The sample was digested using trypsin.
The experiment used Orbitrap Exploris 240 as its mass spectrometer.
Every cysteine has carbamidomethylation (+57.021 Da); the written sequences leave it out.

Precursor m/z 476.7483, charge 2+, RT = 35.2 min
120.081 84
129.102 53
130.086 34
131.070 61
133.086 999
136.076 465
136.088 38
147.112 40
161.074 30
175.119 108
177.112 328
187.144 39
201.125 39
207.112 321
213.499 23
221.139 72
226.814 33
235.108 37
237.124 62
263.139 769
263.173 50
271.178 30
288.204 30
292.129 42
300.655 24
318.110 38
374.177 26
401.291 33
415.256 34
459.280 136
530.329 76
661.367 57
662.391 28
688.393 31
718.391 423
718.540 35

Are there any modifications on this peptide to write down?
No, nothing to report.

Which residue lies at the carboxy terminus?
R, arginine.

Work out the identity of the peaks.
{"y1+": 175.119, "y2+": 288.204, "y3+": 401.291, "y4+": 530.329, "y5+": 661.367, "y6+": 718.391, "b2+": 235.108, "b3+": 292.129, "y2-NH3+": 271.178, "a2+": 207.112, "internal-GME": 318.110, "internal-MEL": 374.177, "Y immonium": 136.076}

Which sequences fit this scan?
{"AYGMELLR": 0.99}

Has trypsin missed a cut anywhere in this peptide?
Missed cleavages: none.

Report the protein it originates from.
Lactoylglutathione lyase (OLEA9_A101779, A0A8S0RMU3), residues 246 to 253.

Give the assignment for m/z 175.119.
At m/z 175.119: y1+, corresponding to the last residue (R), charge 1+.